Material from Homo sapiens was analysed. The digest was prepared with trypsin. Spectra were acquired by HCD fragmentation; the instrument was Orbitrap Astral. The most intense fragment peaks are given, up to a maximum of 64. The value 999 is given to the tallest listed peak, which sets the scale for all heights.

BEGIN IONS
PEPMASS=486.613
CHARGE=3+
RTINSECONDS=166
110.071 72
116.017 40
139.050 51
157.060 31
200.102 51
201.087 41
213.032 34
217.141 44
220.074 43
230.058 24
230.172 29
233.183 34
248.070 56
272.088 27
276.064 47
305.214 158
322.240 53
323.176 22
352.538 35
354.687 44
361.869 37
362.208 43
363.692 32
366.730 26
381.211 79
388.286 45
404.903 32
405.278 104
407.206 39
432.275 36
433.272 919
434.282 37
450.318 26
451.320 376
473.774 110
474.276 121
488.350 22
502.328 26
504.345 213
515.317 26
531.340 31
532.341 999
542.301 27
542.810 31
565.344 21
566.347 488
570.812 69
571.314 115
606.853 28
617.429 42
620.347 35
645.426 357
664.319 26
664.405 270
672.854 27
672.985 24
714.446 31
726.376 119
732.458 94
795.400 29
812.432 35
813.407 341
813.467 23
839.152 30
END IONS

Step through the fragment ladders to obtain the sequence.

Given a precursor m/z of 486.613 and a charge of 3+, the neutral mass equals 1456.817 Da.

In the y series, reading runs from the C-terminus and begins at water plus a proton (19.018):
y1 451.320: +432.302 = K(+304.21)
y2 566.347: +115.027 = D
y3 726.376: +160.029 = C(+57.02)
y4 813.407: +87.031 = S
MH+ - last y ion: 644.42 = an unassigned stretch

We read the b series from the N-terminus, starting from a proton (1.007):
b1 433.272: +432.265 = Q with the terminal +304.21
b2 532.341: +99.069 = V
b3 645.426: +113.085 = L/I
b4 732.458: +87.032 = S
Spacing between the final b ion and MH+ minus water: 707.36 = an unassigned stretch

The assignment is (+304.21)-QVISC(+57.02)DK(+304.21), and calculation gives its mass as 1456.820 Da. Note that the steps do not separate L from I.

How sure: 0.99
Assignments:
451.320  y_1
566.347  y_2
726.376  y_3
363.692  y_3^2+
813.407  y_4
407.206  y_4^2+
433.272  b_1
532.341  b_2
645.426  b_3
732.458  b_4
354.687  y_3-H2O^2+
795.400  y_4-H2O
515.317  b_2-NH3
714.446  b_4-H2O
405.278  a_1
504.345  a_2
617.429  a_3
220.074  internal SC(+57.02)-CO
230.058  internal SC(+57.02)-H2O
248.070  internal SC(+57.02)
276.064  internal C(+57.02)D
305.214  whole tag